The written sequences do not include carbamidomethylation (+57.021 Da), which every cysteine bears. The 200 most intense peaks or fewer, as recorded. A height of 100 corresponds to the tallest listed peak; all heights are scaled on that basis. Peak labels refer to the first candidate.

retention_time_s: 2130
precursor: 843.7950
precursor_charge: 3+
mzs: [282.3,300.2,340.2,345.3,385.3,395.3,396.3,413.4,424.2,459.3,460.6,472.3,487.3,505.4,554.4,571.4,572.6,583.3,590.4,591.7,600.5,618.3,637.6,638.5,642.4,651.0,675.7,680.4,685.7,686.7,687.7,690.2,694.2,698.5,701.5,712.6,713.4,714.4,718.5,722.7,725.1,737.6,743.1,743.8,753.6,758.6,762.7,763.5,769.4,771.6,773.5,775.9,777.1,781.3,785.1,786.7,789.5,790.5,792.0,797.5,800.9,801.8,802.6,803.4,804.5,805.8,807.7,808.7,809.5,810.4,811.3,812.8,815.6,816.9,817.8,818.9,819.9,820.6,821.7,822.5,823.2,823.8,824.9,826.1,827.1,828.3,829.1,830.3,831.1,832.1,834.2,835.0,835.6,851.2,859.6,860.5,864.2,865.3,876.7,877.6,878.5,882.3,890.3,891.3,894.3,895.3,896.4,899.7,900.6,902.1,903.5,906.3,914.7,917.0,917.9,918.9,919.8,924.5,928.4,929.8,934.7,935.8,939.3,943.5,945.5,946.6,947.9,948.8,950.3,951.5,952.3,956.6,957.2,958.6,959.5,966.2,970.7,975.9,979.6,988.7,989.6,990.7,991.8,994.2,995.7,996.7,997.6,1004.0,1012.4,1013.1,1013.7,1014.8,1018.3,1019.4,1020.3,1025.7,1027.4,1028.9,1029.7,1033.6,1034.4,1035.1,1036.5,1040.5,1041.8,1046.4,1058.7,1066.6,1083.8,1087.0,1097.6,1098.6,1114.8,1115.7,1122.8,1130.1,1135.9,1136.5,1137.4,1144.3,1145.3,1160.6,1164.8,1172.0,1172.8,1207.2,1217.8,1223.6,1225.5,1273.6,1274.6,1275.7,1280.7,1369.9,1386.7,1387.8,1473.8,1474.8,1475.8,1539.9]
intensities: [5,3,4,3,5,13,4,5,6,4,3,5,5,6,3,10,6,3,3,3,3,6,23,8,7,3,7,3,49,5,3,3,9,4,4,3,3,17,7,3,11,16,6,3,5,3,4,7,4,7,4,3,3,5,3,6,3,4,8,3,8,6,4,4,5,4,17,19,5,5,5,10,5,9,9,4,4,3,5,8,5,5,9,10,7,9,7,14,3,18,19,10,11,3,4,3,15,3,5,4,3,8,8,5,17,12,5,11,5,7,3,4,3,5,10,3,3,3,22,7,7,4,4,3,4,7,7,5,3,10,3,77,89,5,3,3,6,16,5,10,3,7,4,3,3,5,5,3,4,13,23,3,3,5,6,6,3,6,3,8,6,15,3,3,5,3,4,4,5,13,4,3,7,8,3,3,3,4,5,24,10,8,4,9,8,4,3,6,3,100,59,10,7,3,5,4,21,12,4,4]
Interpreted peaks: y(10) at 988.7, y(13)++ +PKR at 685.7, y(15)++ +ED at 807.7, y(16)++ +L at 864.2, y(17)++ +A at 899.7, y(18)++ +G at 928.4, y(19)++ +G at 956.6, y(20)++ +I at 1013.1, y(21)++ +F at 1087.0, y(21)+++ at 725.1, y(22)++ +D at 1144.3, y(23)+++ +L at 800.9, b(5) at 618.3, b(8) +GGA at 803.4, b(11) +LED at 1160.6, b(19)++ at 1035.1, b(7)-H2O at 714.4, y(10) iso1 at 989.6
Interpretation: ELDFIGGALEDPKRPFVAILGGSK - 0.99
Modified residues: none
Elemental formula: C116H185N29O34
Bonds covered: 12 of 23
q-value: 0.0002
Protein's organism: Eubacterium limosum

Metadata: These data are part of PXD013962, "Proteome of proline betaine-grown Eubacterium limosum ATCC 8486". The sample comes from Eubacterium limosum. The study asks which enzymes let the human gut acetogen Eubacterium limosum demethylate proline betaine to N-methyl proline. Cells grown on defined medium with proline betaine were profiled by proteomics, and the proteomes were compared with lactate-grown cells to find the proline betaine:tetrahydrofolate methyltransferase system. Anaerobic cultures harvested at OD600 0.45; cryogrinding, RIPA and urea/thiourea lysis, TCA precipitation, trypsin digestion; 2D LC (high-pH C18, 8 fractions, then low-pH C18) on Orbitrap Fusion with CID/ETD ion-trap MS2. Conditions of this sample: strain: ATCC 8486; material: cells; medium: defined medium with 50 mM proline betaine; treatment: growth substrate proline betaine. Protease: trypsin. The instrument in this experiment was Orbitrap Fusion. Fragment masses are of low resolution, good to about 0.5 m/z.